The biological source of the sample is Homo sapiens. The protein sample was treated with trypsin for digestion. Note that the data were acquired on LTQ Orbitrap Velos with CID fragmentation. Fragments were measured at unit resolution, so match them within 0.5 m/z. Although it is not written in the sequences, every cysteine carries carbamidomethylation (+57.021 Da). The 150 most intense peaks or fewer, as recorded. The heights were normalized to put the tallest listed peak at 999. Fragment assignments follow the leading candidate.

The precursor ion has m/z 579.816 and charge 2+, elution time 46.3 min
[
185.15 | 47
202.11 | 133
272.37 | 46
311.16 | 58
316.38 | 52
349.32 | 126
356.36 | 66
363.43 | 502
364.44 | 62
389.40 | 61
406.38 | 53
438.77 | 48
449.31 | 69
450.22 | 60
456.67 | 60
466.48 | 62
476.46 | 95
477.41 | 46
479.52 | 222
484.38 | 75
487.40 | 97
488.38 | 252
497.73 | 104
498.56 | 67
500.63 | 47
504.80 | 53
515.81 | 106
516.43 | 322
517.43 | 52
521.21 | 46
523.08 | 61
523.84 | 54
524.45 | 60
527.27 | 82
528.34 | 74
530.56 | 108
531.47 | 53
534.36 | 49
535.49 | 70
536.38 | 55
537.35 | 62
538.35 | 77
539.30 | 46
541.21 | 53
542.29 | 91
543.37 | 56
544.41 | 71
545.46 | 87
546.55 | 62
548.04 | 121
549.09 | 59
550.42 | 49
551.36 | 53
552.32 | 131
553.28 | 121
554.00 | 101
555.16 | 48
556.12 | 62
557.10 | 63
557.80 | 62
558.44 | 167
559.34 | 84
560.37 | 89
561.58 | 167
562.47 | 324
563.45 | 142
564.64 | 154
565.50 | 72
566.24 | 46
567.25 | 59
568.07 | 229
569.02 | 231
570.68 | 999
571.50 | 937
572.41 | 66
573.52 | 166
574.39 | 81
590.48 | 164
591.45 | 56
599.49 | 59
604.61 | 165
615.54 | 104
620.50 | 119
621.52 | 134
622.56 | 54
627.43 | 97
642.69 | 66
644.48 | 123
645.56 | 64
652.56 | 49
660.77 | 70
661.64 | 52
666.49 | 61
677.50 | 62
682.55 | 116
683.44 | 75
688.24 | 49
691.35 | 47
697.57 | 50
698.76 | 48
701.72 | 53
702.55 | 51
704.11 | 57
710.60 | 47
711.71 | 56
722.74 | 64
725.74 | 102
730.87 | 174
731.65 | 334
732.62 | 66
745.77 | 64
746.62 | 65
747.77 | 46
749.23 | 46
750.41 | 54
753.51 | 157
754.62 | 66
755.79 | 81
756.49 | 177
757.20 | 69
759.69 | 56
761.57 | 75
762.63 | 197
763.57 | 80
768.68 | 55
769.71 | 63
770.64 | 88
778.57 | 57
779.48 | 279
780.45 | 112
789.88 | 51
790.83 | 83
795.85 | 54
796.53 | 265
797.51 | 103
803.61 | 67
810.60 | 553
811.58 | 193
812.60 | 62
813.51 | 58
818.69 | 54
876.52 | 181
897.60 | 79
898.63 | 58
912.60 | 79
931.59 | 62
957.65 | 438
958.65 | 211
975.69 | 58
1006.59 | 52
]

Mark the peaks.
185.15 [b2-NH3]; 202.11 [b2]; 349.32 [b3]; 363.43 [y3]; 364.44 [y3+i]; 476.46 [y4]; 479.52 [y8(2+)]; 551.36 [b5-H2O]; 552.32 [b5-NH3]; 570.68 [precursor-H2O(2+)]; 590.48 [y5]; 591.45 [y5+i]; 753.51 [y6]; 754.62 [y6+i]; 779.48 [b7-NH3]; 780.45 [b7-NH3+i]; 796.53 [b7]; 797.51 [b7+i]; 810.60 [y7]; 811.58 [y7+i]; 876.52 [b8-NH3]; 957.65 [y8]; 958.65 [y8+i]; 1006.59 [b9]

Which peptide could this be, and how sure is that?
SNFGYNIPLK[Label:13C(6)] - 99%

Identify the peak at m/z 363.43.
That peak, m/z 363.43, is y3: the last 3 residues (PLK), charge 1+.